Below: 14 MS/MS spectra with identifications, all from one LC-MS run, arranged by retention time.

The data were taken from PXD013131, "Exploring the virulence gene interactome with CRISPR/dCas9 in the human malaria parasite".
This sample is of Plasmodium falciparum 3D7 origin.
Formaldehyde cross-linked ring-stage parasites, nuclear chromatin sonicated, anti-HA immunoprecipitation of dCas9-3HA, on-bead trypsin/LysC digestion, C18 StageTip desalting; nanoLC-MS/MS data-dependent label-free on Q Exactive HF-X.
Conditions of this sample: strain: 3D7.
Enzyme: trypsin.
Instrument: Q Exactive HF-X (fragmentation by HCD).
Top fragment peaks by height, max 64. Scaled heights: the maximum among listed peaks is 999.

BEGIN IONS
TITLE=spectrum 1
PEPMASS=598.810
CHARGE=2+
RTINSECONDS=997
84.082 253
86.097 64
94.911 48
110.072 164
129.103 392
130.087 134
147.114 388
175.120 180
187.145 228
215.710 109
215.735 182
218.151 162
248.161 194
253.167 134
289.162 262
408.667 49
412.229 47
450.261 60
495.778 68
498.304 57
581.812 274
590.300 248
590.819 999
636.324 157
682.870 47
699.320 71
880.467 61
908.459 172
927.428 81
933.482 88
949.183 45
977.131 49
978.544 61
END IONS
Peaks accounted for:
175.120 y1
289.162 y2
699.320 y6
927.428 y8
498.304 b4
908.459 b8
253.167 b2-NH3
880.467 a8
590.300 precursor-NH3++
86.097 imm(L/I)
110.072 imm(H)
Proposed peptide: LRVEHSGENR
Confidence: 90%
Alternative assignments: -
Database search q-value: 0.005

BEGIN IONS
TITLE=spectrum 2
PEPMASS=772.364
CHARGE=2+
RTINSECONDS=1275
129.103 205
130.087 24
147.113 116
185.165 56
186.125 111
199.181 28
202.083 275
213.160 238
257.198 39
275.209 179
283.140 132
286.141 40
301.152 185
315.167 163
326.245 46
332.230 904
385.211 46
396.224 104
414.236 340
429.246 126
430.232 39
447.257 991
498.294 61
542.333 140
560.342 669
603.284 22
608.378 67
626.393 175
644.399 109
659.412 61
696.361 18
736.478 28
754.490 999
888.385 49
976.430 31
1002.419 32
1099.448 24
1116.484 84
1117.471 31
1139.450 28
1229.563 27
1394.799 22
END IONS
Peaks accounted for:
147.113 y1
603.284 y5
888.385 y8
1116.484 y10
1229.563 y11
202.083 b2
315.167 b3
129.103 y1-H2O
130.087 y1-NH3
1099.448 y10-NH3
Proposed peptide: SNLINNGNNNNNNK
Confidence: 90%
Alternative assignments: -
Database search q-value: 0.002

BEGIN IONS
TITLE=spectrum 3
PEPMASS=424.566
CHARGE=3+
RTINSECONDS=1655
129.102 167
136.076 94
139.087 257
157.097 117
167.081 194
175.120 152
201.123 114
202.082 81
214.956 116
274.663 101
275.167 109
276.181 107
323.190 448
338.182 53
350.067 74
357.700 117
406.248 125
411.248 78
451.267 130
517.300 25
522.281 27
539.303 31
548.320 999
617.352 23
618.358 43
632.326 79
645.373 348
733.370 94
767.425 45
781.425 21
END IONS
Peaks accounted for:
175.120 y1
411.248 y3
539.303 y4
767.425 y6
522.281 y4-NH3
136.076 imm(Y)
Proposed peptide: KYNVDIQHVR
Confidence: 90%
Alternative assignments: -
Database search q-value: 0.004

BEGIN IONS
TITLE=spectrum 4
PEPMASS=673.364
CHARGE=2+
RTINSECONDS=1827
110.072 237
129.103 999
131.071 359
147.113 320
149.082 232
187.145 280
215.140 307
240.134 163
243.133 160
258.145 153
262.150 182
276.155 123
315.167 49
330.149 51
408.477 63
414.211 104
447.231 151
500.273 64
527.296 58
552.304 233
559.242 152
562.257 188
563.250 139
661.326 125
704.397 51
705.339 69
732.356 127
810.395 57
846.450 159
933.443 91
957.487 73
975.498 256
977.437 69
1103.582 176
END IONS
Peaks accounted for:
147.113 y1
276.155 y2
846.450 y7
975.498 y8
1103.582 y9
552.304 y9++
243.133 b2
500.273 b4
957.487 b8
129.103 y1-H2O
258.145 y2-H2O
215.140 a2
Proposed peptide: LEKETNELLEK
Confidence: 99%
Alternative assignments: -
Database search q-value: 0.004

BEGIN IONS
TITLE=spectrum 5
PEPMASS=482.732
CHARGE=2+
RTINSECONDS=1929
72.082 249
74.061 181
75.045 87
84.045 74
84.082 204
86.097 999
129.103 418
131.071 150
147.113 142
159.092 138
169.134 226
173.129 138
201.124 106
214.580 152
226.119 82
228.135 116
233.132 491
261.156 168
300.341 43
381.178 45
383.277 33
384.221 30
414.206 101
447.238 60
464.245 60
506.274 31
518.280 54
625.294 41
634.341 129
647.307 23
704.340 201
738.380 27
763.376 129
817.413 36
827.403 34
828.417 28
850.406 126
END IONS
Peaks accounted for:
147.113 y1
261.156 y2
447.238 y3
518.280 y4
647.307 y5
704.340 y6
817.413 y7
129.103 y1-H2O
233.132 a2
84.045 imm(E-H2O)
84.082 imm(K-NH3)
86.097 imm(L/I)
159.092 imm(W)
Proposed peptide: M[Oxidation]IGEAWNK
Confidence: 99%
Alternative assignments: -
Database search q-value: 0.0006

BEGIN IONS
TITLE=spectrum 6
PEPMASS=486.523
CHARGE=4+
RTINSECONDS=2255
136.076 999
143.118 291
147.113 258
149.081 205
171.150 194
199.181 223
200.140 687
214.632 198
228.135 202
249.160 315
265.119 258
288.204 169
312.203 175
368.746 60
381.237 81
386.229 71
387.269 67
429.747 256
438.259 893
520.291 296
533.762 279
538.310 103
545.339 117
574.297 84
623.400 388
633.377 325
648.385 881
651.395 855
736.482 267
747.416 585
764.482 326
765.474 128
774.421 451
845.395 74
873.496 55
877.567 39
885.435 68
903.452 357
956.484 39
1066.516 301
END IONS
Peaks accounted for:
147.113 y1
545.339 y5
774.421 y7
903.452 y8
1066.516 y9
533.762 y9++
538.310 b5
651.395 b6
764.482 b7
877.567 b8
885.435 y8-H2O
633.377 b6-H2O
623.400 a6
736.482 a7
136.076 imm(Y)
Proposed peptide: IRNGPLIIYENDNGVKK
Confidence: 99%
Alternative assignments: -
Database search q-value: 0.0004

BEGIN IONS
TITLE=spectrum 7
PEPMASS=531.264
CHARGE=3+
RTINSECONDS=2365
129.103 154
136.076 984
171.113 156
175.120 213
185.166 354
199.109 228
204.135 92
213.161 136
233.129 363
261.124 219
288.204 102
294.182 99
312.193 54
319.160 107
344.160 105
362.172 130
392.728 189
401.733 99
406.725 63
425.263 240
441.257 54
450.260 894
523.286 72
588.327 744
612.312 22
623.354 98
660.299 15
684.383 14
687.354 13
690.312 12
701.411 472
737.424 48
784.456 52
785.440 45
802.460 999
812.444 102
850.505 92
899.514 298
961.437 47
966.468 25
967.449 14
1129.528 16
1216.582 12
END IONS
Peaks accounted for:
623.354 y5
966.468 y8
1129.528 y9
690.312 y11++
213.161 b2
129.103 y1-H2O
185.166 a2
136.076 imm(Y)
Proposed peptide: VLYSYNNDPIHEK
Confidence: 90%
Alternative assignments: -
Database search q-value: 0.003

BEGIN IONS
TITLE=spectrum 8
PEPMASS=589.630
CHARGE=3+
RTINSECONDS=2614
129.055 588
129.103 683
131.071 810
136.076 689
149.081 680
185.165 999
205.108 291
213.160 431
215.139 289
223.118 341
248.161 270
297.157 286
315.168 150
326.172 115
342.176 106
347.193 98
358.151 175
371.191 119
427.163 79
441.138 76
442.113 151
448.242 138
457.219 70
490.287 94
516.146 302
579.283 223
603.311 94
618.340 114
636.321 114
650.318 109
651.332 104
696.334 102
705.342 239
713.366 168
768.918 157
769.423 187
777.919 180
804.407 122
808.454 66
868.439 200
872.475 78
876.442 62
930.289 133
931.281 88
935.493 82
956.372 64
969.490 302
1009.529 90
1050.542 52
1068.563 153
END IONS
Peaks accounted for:
248.161 y2
490.287 y4
618.340 y5
868.439 y7
969.490 y8
1068.563 y9
603.311 y10++
713.366 y12++
342.176 b3
129.103 y1-H2O
1050.542 y9-H2O
136.076 imm(Y)
Proposed peptide: NNLYGHVTSYQELTK
Confidence: 99%
Alternative assignments: -
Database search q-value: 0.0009

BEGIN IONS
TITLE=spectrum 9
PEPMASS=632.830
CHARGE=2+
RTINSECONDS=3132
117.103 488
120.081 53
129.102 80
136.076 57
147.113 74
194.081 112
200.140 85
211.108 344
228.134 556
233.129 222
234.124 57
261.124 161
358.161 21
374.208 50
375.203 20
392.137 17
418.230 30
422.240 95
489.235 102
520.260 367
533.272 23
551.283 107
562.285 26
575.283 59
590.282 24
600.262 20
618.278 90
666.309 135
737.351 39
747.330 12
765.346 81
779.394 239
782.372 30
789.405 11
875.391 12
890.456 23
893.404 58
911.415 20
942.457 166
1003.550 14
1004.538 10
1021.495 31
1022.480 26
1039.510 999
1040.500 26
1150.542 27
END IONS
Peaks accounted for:
147.113 y1
418.230 y4
562.285 y6
789.405 y8
890.456 y9
1003.550 y10
375.203 b3
129.102 y1-H2O
234.124 a2
120.081 imm(F)
Proposed peptide: NFLTNIGSPSSK
Confidence: 90%
Alternative assignments: -
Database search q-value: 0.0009

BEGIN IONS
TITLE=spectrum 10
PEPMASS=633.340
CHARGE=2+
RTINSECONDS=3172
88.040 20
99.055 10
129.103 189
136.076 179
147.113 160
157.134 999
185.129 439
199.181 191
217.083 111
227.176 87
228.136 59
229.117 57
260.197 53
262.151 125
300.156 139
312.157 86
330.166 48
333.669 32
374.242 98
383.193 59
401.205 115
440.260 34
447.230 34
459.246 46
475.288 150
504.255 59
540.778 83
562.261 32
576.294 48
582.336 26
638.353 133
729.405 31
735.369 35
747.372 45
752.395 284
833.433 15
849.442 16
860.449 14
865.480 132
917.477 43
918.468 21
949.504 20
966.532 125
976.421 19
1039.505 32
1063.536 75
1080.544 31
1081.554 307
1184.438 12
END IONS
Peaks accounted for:
147.113 y1
260.197 y2
374.242 y3
475.288 y4
638.353 y5
752.395 y6
865.480 y7
966.532 y8
1081.554 y9
185.129 b2
300.156 b3
401.205 b4
129.103 y1-H2O
735.369 y6-NH3
949.504 y8-NH3
1063.536 y9-H2O
383.193 b4-H2O
157.134 a2
217.083 int(DT)
228.136 int(LN)
229.117 int(LD)
312.157 int(LDT-H2O)
330.166 int(LDT)
88.040 imm(D)
136.076 imm(Y)
Proposed peptide: ALDTLNYTNIK
Confidence: 99%
Alternative assignments: -
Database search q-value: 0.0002

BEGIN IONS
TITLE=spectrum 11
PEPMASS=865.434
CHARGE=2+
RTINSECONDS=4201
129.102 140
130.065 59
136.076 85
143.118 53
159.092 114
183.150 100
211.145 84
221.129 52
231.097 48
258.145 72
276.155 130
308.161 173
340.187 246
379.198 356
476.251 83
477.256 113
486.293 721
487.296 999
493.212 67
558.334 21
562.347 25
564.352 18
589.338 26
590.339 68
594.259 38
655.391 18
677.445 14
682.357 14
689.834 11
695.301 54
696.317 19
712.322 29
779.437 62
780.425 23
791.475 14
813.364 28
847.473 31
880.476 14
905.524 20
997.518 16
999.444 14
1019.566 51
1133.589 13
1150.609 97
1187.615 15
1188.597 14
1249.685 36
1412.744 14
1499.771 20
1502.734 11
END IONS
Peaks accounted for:
564.352 y4
677.445 y5
791.475 y6
905.524 y7
1019.566 y8
1150.609 y9
1249.685 y10
1412.744 y11
1499.771 y12
231.097 b2
1133.589 y9-NH3
136.076 imm(Y)
Proposed peptide: TESYVMNNNLYLLR
Confidence: 90%
Alternative assignments: -
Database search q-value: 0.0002

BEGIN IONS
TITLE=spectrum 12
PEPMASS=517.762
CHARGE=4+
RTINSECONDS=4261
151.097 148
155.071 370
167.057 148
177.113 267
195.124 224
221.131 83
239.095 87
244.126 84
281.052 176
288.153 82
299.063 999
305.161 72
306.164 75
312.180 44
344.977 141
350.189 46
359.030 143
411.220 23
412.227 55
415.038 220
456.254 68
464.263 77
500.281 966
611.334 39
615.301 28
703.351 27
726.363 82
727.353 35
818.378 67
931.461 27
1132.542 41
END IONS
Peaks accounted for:
312.180 y2
703.351 y5
818.378 y6
931.461 y7
1132.542 y9
615.301 y10++
464.263 b4
611.334 b5
306.164 b5++
726.363 b6
411.220 b7-H2O++
Proposed peptide: HVINFDLPSNIDDYIHR
Confidence: 90%
Alternative assignments: -
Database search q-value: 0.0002

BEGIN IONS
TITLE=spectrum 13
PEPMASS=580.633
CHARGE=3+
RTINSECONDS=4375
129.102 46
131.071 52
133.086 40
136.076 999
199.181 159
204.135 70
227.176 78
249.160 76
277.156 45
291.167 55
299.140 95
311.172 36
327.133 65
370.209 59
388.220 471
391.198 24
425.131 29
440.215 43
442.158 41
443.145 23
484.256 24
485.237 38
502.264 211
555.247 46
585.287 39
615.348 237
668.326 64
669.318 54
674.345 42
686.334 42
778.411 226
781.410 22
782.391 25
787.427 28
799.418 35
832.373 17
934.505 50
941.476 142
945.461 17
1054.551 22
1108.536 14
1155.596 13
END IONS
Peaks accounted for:
204.135 y2
291.167 y3
388.220 y4
502.264 y5
615.348 y6
778.411 y7
941.476 y8
1054.551 y9
227.176 b2
585.287 b5
686.334 b6
799.418 b7
129.102 y1-H2O
370.209 y4-H2O
484.256 y5-H2O
485.237 y5-NH3
668.326 b6-H2O
781.410 b7-H2O
782.391 b7-NH3
945.461 b8-NH3
199.181 a2
249.160 int(LY-CO)
277.156 int(LY)
299.140 int(YY-CO)
327.133 int(YY)
391.198 int(YLN)
440.215 int(LYY)
136.076 imm(Y)
Proposed peptide: LLDNETLYYLNPSGK
Confidence: 99%
Alternative assignments: -
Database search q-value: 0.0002

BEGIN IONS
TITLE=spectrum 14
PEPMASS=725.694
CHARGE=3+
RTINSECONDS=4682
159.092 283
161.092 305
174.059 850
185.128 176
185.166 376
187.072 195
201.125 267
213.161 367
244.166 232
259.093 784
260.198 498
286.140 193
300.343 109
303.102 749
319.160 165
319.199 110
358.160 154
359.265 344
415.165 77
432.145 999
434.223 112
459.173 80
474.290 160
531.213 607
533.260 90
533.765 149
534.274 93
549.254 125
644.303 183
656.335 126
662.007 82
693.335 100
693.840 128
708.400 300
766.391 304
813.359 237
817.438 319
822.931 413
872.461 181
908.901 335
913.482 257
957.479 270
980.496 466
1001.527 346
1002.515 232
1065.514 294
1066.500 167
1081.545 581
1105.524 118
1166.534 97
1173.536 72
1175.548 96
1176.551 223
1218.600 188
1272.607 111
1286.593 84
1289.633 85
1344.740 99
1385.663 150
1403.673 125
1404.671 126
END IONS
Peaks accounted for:
260.198 y2
359.265 y3
474.290 y4
817.438 y7
980.496 y8
1081.545 y9
1218.600 y10
1289.633 y11
1403.673 y12
766.391 y13++
822.931 y14++
872.461 y15++
1001.527 y17++
174.059 b1
303.102 b2
432.145 b3
531.213 b4
644.303 b5
957.479 b8
908.901 b15++
1272.607 y11-NH3
1385.663 y12-H2O
693.335 y12-H2O++
693.840 y12-NH3++
185.166 int(VI-CO)
213.161 int(VI)
259.093 int(EE)
358.160 int(EEV)
459.173 int(DVED)
1404.671 y12 isotope
Proposed peptide: [Acetyl]-MEEVIKNAHTYDVEDVLK
Confidence: 99%
Alternative assignments: -
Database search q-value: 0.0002